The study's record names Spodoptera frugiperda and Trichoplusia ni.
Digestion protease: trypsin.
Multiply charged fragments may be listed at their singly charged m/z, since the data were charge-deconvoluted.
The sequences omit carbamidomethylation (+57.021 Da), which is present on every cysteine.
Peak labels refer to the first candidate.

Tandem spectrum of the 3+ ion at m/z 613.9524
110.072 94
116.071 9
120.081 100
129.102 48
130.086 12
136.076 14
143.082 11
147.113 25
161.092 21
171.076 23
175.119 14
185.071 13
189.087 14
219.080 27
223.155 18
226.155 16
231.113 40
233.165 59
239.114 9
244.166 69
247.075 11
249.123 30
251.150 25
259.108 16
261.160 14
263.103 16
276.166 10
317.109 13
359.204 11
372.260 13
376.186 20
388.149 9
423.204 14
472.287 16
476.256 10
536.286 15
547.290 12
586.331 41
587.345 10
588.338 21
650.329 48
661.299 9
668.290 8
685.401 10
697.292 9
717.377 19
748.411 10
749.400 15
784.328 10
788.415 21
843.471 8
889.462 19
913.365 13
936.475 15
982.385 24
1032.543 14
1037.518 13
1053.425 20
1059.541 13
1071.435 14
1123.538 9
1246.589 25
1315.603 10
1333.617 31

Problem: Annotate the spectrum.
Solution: imm(F) (120.081), y2 (244.166), a2 (233.165), y1-H2O (129.102), y13 (1333.617), y1 (147.113), y12 (1246.589), y5 (588.338), y7 (788.415), b3 (376.186), y8 (889.462), y6 (717.377), y2-H2O (226.155), b2 (261.160), int SGGD (317.109), y3 (372.260), y1-NH3 (130.086), y13-H2O (1315.603)

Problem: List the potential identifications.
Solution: IFDMSGGDQTAESEKPK
Estimated probability: 95%

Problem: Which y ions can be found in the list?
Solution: y1, y2, y3, y5, y6, y7, y8, y12 and y13.

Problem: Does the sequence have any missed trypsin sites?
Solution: Count: 0.

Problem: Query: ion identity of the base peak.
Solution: m/z 120.081, ion imm(F), the immonium ion of phenylalanine.